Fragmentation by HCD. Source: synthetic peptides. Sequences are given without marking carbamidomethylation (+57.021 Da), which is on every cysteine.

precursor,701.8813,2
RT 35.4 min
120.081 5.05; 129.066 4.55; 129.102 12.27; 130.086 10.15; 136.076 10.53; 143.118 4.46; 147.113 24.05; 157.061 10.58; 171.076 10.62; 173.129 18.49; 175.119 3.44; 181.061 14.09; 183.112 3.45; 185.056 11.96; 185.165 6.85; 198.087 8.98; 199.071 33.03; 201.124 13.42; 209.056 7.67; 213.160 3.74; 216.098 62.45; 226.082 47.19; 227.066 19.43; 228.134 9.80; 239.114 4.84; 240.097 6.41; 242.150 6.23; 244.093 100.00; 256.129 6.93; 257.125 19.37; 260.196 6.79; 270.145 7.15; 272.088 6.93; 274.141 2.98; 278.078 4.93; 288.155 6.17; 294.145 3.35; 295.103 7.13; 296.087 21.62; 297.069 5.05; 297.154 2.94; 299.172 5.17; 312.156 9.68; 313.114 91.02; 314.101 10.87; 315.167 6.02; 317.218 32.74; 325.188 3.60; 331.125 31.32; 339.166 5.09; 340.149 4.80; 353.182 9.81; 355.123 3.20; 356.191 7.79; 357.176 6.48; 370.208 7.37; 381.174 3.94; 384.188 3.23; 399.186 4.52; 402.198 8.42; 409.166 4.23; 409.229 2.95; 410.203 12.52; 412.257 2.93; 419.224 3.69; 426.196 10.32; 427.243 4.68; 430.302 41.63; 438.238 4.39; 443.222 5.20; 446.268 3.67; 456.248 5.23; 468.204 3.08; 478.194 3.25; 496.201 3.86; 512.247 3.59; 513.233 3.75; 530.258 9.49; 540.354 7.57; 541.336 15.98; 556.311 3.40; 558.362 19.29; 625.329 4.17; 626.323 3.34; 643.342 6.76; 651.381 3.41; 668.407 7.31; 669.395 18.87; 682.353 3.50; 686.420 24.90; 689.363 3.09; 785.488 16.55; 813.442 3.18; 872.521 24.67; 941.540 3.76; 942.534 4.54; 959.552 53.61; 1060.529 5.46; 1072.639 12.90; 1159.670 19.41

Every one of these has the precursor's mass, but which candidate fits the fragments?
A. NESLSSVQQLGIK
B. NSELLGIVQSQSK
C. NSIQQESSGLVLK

A; NESLSSVQQLGIK. Match counts for b and y ions: 13 for A, 4 for B and 4 for C.

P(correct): 99%
Peak labels: 129.102 (y1-H2O), 130.086 (y1-NH3), 147.113 (y1), 173.129 (internal SL-CO), 183.112 (internal SL-H2O), 201.124 (internal SL), 216.098 (a2), 226.082 (b2-H2O), 227.066 (b2-NH3), 228.134 (internal VQ), 242.150 (internal QL), 244.093 (b2), 256.129 (internal SSV-H2O), 257.125 (internal QQ), 260.196 (y2), 270.145 (internal SLS-H2O), 274.141 (internal SSV), 288.155 (internal SLS), 297.154 (internal SVQ-H2O), 299.172 (internal QLG), 313.114 (b3-H2O), 314.101 (b3-NH3), 315.167 (internal SVQ), 317.218 (y3), 331.125 (b3), 356.191 (internal VQQ), 370.208 (internal QQL), 402.198 (internal SSVQ), 412.257 (internal QLGI), 426.196 (b4-H2O), 430.302 (y4), 443.222 (internal SVQQ), 513.233 (b5-H2O), 541.336 (y5-NH3), 558.362 (y5), 669.395 (y6-NH3), 686.420 (y6), 785.488 (y7), 872.521 (y8), 941.540 (y9-H2O), 942.534 (y9-NH3), 959.552 (y9), 1072.639 (y10), 1159.670 (y11)